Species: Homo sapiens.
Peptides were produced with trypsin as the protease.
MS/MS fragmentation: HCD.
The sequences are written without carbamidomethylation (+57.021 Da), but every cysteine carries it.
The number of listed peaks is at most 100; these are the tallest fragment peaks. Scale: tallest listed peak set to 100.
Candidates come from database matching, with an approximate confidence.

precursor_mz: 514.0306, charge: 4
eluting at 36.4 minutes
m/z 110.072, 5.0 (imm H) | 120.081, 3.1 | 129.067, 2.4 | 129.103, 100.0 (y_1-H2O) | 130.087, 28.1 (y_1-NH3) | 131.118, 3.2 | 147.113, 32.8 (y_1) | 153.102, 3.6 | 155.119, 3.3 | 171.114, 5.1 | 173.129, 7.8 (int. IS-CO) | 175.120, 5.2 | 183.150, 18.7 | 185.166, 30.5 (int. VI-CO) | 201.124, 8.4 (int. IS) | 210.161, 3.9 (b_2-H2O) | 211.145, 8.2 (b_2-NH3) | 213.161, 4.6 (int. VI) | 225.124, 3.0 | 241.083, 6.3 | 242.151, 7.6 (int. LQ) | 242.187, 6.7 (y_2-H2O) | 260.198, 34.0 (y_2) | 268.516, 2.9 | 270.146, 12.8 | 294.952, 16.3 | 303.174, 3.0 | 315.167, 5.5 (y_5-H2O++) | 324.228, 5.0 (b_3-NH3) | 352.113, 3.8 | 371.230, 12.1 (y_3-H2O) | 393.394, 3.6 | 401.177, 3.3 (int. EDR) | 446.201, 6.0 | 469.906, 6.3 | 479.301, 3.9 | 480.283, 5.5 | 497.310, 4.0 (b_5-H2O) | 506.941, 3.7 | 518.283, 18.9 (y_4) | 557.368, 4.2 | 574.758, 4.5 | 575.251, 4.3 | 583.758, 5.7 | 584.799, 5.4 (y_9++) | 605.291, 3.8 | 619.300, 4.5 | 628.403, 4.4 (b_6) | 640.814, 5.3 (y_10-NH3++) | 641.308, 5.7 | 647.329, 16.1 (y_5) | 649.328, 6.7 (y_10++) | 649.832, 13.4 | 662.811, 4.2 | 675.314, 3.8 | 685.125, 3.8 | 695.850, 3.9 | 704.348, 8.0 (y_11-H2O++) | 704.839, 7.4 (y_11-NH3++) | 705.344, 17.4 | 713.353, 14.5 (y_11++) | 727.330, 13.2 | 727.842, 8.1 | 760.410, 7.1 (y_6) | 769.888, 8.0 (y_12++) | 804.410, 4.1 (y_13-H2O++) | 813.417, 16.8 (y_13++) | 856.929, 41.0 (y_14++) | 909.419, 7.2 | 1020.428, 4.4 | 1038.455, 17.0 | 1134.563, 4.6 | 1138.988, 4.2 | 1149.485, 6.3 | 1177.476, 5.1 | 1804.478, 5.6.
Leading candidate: KVISSLQEDRHLEEELK
How sure: very high
Close rivals: n/a
Intensity explained: 63%
Bond coverage: 11 of 16